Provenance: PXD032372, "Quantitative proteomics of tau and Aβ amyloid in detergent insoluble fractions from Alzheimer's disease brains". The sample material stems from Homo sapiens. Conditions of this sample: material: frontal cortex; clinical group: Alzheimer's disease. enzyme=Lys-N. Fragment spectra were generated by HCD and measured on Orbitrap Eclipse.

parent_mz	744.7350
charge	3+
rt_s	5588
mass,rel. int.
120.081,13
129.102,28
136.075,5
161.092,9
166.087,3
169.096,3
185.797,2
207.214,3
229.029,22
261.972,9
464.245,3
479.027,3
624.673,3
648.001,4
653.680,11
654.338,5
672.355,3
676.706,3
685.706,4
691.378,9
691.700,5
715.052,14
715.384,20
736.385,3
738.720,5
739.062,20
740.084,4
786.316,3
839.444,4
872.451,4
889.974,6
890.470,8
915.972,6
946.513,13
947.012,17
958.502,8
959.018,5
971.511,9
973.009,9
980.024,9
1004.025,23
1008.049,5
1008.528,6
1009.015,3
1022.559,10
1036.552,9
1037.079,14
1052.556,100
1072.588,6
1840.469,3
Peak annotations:
161.09 y_2 +AA
839.44 y_15++
889.97 y_16++ +T
946.51 y_17++ +L
1004.03 y_18++ +D
1052.56 y_19++ +P
980.02 b_17++
1036.55 b_18++ +L
971.51 b_17-NH3++
739.06 p-NH3+++
136.08 immonium Y
890.47 y_16++ isotope
947.01 y_17++ isotope
Putative peptide: KPDLTSALREIRAQYESLAA
Probability correct: 0.90
Runners-up: none
Chemical formula: C97H162N28O32 | Precursor mass error: -3.5 ppm | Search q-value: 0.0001 | Protein: Alpha-internexin (INA, Q16352) | Position in protein: 258-277 | Species: Homo sapiens | Neutral mass: 2231.183 Da